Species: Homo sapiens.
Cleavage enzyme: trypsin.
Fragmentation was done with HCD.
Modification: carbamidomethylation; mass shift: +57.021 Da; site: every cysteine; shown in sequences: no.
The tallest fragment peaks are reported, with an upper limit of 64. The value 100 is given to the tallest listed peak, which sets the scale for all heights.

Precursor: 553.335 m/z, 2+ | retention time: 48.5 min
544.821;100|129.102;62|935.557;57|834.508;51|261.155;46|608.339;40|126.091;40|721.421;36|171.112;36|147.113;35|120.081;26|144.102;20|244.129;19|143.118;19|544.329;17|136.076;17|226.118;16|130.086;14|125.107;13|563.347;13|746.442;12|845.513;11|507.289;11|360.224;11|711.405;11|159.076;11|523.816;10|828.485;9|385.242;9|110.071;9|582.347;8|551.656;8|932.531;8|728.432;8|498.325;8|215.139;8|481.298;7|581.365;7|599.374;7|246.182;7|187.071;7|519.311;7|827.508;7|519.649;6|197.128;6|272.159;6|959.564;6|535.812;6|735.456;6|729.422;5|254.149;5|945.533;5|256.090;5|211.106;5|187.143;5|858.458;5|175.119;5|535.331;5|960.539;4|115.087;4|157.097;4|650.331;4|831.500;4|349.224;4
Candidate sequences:
1. [Acetyl]-KTLITFVNK | high
Monoisotopic mass: 1104.6543 Da
Explained intensity: 73%
Bond coverage: 8 of 8
From protein: Alpha-parvin (PARVA, Q9NVD7)
Protein positions: 266-274
Organism: Homo sapiens
Measured neutral mass: 1104.655 Da
Assigned peaks: 544.82 = prec-NH3^2+ | 129.10 = y1-H2O | 935.56 = y8 | 834.51 = y7 | 261.16 = y2 | 608.34 = y5 | 721.42 = y6 | 171.11 = b1 | 147.11 = y1 | 120.08 = imm. F | 244.13 = y2-NH3 | 143.12 = a1 | 544.33 = prec-H2O^2+ | 130.09 = y1-NH3 | 746.44 = b6 | 845.51 = b7 | 507.29 = y4 | 360.22 = y3 | 828.49 = b7-NH3 | 385.24 = b3 | 582.35 = b5-NH3 | 728.43 = b6-H2O | 498.33 = b4 | 215.14 = internal TL | 481.30 = b4-NH3 | 581.37 = b5-H2O | 599.37 = b5 | 827.51 = b7-H2O | 197.13 = internal TL-H2O | 272.16 = b2 | 959.56 = b8 | 729.42 = b6-NH3 | 254.15 = y4^2+ | 187.14 = internal TL-CO